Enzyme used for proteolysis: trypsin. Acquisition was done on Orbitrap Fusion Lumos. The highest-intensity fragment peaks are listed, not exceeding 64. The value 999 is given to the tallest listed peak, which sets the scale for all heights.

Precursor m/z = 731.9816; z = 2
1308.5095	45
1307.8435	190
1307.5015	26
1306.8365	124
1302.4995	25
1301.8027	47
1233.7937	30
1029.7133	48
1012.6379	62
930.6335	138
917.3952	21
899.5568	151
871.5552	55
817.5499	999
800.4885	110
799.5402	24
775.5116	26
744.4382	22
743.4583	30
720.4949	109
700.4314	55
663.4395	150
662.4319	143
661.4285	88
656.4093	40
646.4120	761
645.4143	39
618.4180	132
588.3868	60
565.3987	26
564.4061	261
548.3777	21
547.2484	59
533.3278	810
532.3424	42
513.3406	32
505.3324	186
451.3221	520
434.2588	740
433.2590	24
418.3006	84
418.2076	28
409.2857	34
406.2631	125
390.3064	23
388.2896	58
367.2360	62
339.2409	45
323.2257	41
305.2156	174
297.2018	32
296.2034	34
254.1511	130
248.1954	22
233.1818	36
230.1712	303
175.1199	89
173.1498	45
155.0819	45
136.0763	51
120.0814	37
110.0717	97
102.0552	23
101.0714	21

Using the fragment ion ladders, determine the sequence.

With a charge of 2+, the precursor at m/z 731.9816 amounts to 1461.949 Da as a neutral molecule.

y series, read from the C-terminus, beginning at water plus a proton (19.018):
y1 451.3221: +432.3043 = K(+304.21)
y2 564.4061: +113.0840 = L/I
y? 720.4949: +156.0888 = perhaps R, or G + V (order unknown)
y? 817.5499: +97.0550 = P
y? 930.6335: +113.0836 = L/I
Whole peptide (MH+) minus the last y ion: 532.32 = perhaps D + L/I, or E + V, after taking off the terminal +304.21 (order unknown)

b ladder (N-terminus first), start = proton (1.007):
b1 434.2588: +433.2515 = E with the terminal +304.21
b2 533.3278: +99.0690 = V
b3 646.4120: +113.0842 = L/I
b4 743.4583: +97.0463 = P
b5 800.4885: +57.0302 = G
b6 899.5568: +99.0683 = V
b7 1012.6379: +113.0811 = L/I
What is left from the last b ion to MH+ less water: 432.31 = K(+304.21)

The sequence assigned to this spectrum is (+304.21)-EVLPGVIK(+304.21), and its computed mass is 1461.942 Da. The masses do not tell L from I, so that choice is not read from the ladders.

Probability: 0.99
Assigned peaks: 102.06 = Imm-E; 155.08 = int PG; 254.15 = int PGV; 305.22 = intact tag; 367.24 = int VLPG; 406.26 = a1; 434.26 = b1; 451.32 = y1; 505.33 = a2; 533.33 = b2; 564.41 = y2; 618.42 = a3; 646.41 = b3; 720.49 = y4; 743.46 = b4; 800.49 = b5; 817.55 = y5; 871.56 = a6; 899.56 = b6; 930.63 = y6; 1012.64 = b7